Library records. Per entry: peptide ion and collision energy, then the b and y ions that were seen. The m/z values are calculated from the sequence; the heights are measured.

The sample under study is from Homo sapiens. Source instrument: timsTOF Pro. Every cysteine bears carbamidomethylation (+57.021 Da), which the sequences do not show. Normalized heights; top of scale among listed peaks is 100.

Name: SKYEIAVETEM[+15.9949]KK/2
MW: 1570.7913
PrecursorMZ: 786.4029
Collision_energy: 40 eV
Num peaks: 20
216.134 97 b2
275.208 90 y2
379.198 62 b3
422.243 68 y3
508.240 95 b4
551.286 25 y4
621.324 100 b5
652.333 100 y5
692.361 63 b6
781.376 81 y6
791.430 43 b7
880.444 34 y7
920.472 28 b8
951.482 89 y8
1021.520 22 b9
1064.566 36 y9
1150.563 10 b10
1193.608 23 y10
1356.672 25 y11
1425.693 11 b12

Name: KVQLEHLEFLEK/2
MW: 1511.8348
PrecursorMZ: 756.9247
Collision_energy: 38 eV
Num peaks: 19
228.171 14 b2
276.155 45 y2
356.229 38 b3
389.239 58 y3
469.313 17 b4
536.308 36 y4
598.356 22 b5
665.350 33 y5
735.415 100 b6
778.435 58 y6
848.499 31 b7
915.493 26 y7
977.541 8 b8
1044.536 29 y8
1124.610 19 b9
1157.620 13 y9
1237.694 44 b10
1285.679 39 y10
1366.737 25 b11

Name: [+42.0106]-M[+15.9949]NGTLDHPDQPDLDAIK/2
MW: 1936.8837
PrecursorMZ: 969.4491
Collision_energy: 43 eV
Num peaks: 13
260.197 74 y2
446.261 53 y4
462.165 45 b4
559.345 23 y5
575.249 58 b5
771.425 72 y7
827.335 100 b7
899.483 62 y8
1039.415 22 b9
1111.563 61 y10
1167.474 23 b10
1492.637 41 b13
1678.701 59 b15

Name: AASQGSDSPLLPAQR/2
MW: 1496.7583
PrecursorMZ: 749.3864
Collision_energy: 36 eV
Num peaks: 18
303.178 52 y2
358.172 25 b4
415.194 38 b5
471.267 100 y4
502.226 26 b6
584.352 31 y5
617.253 14 b7
697.436 18 y6
704.285 17 b8
794.488 28 y7
881.520 5 y8
914.421 20 b10
996.547 26 y9
1027.505 14 b11
1083.579 27 y10
1140.601 27 y11
1195.595 5 b13
1268.659 6 y12

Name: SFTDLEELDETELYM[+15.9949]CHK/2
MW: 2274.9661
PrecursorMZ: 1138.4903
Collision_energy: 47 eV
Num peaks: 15
284.172 40 y2
444.202 90 y3
451.182 100 b4
564.266 64 b5
591.238 95 y4
693.309 43 b6
754.301 80 y5
822.352 78 b7
867.385 57 y6
935.436 12 b8
996.428 84 y7
1050.463 43 b9
1097.475 53 y8
1179.505 12 b10
1583.672 43 y12

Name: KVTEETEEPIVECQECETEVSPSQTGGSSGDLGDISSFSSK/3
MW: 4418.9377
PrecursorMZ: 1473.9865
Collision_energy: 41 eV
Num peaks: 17
555.277 16 y5
642.309 100 y6
688.351 36 b6
817.394 48 b7
927.442 14 y9
946.436 39 b8
981.427 43 b16 2+
1000.956 48 y21 2+
1040.526 47 y10
1050.490 68 y22 2+
1156.573 14 b10
1210.528 70 b20 2+
1254.044 49 b21 2+
1346.086 60 b23 2+
1410.115 11 b24 2+
1517.661 61 b27 2+
1518.638 41 y29 2+

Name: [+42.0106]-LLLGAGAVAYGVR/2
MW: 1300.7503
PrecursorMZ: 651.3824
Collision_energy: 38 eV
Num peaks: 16
269.186 70 b2
331.209 33 y3
382.270 52 b3
439.292 65 b4
494.272 28 y4
510.329 50 b5
565.309 70 y5
567.350 68 b6
638.387 29 b7
664.378 97 y6
735.415 49 y7
792.436 100 y8
863.473 39 y9
920.495 77 y10
1033.579 65 y11
1146.663 8 y12

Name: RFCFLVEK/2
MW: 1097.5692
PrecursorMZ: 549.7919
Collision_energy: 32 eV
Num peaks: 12
276.155 27 y2
304.177 7 b2
375.224 23 y3
464.207 16 b3
488.308 12 y4
611.276 37 b4
635.376 4 y5
724.360 100 b5
795.407 2 y6
823.428 18 b6
942.475 10 y7
952.471 13 b7

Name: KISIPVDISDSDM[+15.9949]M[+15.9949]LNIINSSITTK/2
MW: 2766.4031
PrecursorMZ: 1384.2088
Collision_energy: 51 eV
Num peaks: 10
442.302 33 b4
549.324 52 y5
636.356 76 y6
638.424 72 b6
750.399 24 y7
753.451 32 b7
863.483 100 y8
866.535 15 b8
976.567 90 y9
1270.652 73 b12

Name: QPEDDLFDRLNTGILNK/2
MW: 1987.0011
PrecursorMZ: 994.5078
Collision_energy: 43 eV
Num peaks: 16
226.119 43 b2
261.156 100 y2
355.161 60 b3
374.240 79 y3
470.188 28 b4
544.345 67 y5
585.215 44 b5
645.393 46 y6
698.299 44 b6
759.436 11 y7
845.368 30 b7
872.520 45 y8
960.395 24 b8
1028.621 24 y9
1143.648 11 y10
1229.580 23 b10

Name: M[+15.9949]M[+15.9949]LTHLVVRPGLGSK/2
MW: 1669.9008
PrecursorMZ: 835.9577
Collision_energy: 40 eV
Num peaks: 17
291.166 83 y3
295.078 54 b2
408.162 46 b3
509.210 42 b4
558.325 100 y6
646.269 30 b5
714.426 56 y7
759.353 48 b6
813.494 58 y8
858.421 45 b7
912.562 38 y9
957.490 37 b8
1025.647 27 y10
1113.591 45 b9
1162.705 53 y11
1263.753 41 y12
1376.837 34 y13